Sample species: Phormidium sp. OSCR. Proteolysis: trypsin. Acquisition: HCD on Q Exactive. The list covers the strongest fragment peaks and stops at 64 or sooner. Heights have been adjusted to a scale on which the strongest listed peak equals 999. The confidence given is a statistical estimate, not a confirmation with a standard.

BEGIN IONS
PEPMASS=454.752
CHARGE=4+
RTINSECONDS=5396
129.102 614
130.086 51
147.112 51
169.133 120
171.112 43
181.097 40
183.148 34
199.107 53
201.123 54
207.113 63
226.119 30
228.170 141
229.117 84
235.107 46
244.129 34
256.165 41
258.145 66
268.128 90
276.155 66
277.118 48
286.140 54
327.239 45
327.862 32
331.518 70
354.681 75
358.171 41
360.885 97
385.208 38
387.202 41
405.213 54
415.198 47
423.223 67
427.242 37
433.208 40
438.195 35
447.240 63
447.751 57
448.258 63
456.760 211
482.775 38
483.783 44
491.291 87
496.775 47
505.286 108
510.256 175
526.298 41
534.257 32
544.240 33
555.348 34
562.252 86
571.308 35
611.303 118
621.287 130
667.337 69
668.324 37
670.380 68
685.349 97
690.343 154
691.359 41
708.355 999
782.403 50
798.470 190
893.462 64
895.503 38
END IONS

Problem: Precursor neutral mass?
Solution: Computed: 1814.979 Da. Method: (m/z − 1.00728) × 4.

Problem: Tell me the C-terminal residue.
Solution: The residue is lysine (K).

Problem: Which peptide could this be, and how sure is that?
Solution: {"VKVEVDKNPVPTSFEK": "99%"}

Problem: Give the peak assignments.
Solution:
- 129.102: y1-H2O
- 130.086: y1-NH3
- 147.112: y1
- 171.112: internal PT-CO
- 181.097: internal PT-H2O
- 199.107: internal PT
- 201.123: internal VE-CO
- 207.113: internal SF-CO
- 228.170: b2
- 229.117: internal VE
- 235.107: internal SF
- 244.129: internal DK
- 258.145: y2-H2O
- 268.128: internal PTS-H2O
- 276.155: y2
- 277.118: internal FE
- 286.140: internal PTS
- 327.239: b3
- 354.681: y6^2
- 358.171: internal DKN
- 385.208: internal VPTS
- 405.213: y3-H2O
- 423.223: y3
- 433.208: internal PTSF
- 447.751: b8-H2O^2
- 456.760: b8^2
- 496.775: b9-NH3^2
- 505.286: b9^2
- 510.256: y4
- 555.348: b5
- 562.252: internal PTSFE
- 611.303: y5
- 670.380: b6
- 690.343: y6-H2O
- 708.355: y6
- 798.470: b7

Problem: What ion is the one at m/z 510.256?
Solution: It is y4 at m/z 510.256: the last 4 residues (SFEK), charge 1+.

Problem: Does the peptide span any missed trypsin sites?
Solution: 2 altogether: after K2 and K7.